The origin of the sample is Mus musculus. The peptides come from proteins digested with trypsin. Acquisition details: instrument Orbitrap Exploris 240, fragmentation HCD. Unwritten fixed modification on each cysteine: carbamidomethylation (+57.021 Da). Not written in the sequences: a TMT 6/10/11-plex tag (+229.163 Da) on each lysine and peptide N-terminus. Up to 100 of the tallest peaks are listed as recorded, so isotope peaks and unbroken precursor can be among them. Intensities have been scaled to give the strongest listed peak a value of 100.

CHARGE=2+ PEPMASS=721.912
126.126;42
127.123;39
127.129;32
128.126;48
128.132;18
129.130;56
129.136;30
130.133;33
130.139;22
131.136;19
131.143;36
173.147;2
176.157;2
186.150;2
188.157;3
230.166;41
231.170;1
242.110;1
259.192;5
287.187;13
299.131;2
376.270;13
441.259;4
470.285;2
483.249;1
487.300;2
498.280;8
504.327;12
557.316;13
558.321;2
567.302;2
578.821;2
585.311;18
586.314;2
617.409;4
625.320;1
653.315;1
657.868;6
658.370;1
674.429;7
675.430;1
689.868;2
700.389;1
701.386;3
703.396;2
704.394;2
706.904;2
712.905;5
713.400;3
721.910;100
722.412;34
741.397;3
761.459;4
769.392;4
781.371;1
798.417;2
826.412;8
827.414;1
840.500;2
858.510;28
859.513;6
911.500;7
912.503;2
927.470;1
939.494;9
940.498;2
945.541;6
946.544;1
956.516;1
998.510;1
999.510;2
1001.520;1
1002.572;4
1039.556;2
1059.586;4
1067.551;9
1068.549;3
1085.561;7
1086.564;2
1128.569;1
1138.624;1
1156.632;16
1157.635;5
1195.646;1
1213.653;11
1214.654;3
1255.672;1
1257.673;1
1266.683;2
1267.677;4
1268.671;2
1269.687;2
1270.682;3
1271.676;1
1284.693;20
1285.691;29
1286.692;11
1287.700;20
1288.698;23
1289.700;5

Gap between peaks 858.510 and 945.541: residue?
With a residue mass of 87.032, serine (S) matches the gap of 87.031.

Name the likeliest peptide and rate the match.
GPGGSPSGLQK (prob. 0.99)

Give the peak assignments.
126.126 (reporter ion), 127.123 (reporter ion), 127.129 (reporter ion), 128.126 (reporter ion), 128.132 (reporter ion), 129.130 (reporter ion), 129.136 (reporter ion), 130.133 (reporter ion), 130.139 (reporter ion), 131.136 (reporter ion), 131.143 (reporter ion), 230.166 (intact tag), 231.170 (intact tag isotope), 242.110 (GSP internal), 259.192 (a1), 287.187 (b1), 299.131 (PGGS internal), 376.270 (y1), 441.259 (b3), 470.285 (a4), 483.249 (PSGLQ internal), 487.300 (y2-NH3), 498.280 (b4), 504.327 (y2), 557.316 (a5), 558.321 (a5 isotope), 567.302 (b5-H2O), 578.821 (y10++), 585.311 (b5), 586.314 (b5 isotope), 617.409 (y3), 674.429 (y4), 675.430 (y4 isotope), 712.905 (precursor-H2O++), 713.400 (precursor-H2O++ isotope), 721.910 (precursor++), 722.412 (precursor++ isotope), 741.397 (a7), 761.459 (y5), 769.392 (b7), 798.417 (a8), 826.412 (b8), 827.414 (b8 isotope), 840.500 (y6-H2O), 858.510 (y6), 859.513 (y6 isotope), 911.500 (a9), 912.503 (a9 isotope), 939.494 (b9), 940.498 (b9 isotope), 945.541 (y7), 946.544 (y7 isotope), 1002.572 (y8), 1039.556 (a10), 1059.586 (y9), 1067.551 (b10), 1068.549 (b10 isotope), 1138.624 (y10-H2O), 1156.632 (y10), 1157.635 (y10 isotope)

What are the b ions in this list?
b1, b3, b4, b5, b7, b8, b9 and b10.

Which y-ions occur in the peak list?
y1, y2, y3, y4, y5, y6, y7, y8, y9 and y10.

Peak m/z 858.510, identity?
m/z 858.510 represents y6, namely the last 6 residues (PSGLQK), charge 1+.